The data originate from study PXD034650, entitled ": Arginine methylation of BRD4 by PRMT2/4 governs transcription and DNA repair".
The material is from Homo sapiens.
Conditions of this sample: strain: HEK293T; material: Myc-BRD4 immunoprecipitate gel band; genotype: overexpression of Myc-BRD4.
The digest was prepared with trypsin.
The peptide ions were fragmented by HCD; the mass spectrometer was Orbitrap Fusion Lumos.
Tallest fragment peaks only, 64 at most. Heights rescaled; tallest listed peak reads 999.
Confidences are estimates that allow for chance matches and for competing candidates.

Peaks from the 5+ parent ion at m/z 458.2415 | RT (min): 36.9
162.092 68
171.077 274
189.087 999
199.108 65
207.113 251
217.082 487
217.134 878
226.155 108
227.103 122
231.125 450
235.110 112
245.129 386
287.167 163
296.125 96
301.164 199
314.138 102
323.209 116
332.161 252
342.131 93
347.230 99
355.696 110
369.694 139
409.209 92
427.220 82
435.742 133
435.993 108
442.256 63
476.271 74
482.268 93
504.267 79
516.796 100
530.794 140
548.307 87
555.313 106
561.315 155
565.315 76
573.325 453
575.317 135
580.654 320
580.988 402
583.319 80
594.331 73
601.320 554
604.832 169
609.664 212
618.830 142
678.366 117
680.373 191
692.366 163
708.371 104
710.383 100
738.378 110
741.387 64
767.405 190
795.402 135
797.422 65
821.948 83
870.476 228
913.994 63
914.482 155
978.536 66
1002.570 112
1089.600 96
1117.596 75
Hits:
- SEPFSPSLRPEPPK[Formyl]HPESIK | 65%
- SEPFSPS[Formyl]LRPEPPKHPESIK | 10%
- SEPFSPSLRPEPPKHPES[Formyl]IK | 5%
Positional isomers that this scan does not fully resolve.
Neutral mass: 2286.171 Da
Fragment matches under the best match: 189.087 -> a2; 217.082 -> b2; 573.325 -> y5; 580.988 -> y15^3 isotope; 580.654 -> y15^3; 332.161 -> int. PFS; 870.476 -> y15^2; 609.664 -> y16^3; 680.373 -> int. PSLRPE; 692.366 -> y6-H2O; 287.167 -> y5^2; 530.794 -> y9^2; 355.696 -> y6^2; 555.313 -> y5-H2O; 314.138 -> b3; 710.383 -> y6; 347.230 -> y3; 296.125 -> b3-H2O; 482.268 -> y8^2; 548.307 -> y14^3; 821.948 -> y14^2; 427.220 -> int. PESI; 476.271 -> y4; 913.994 -> y16^2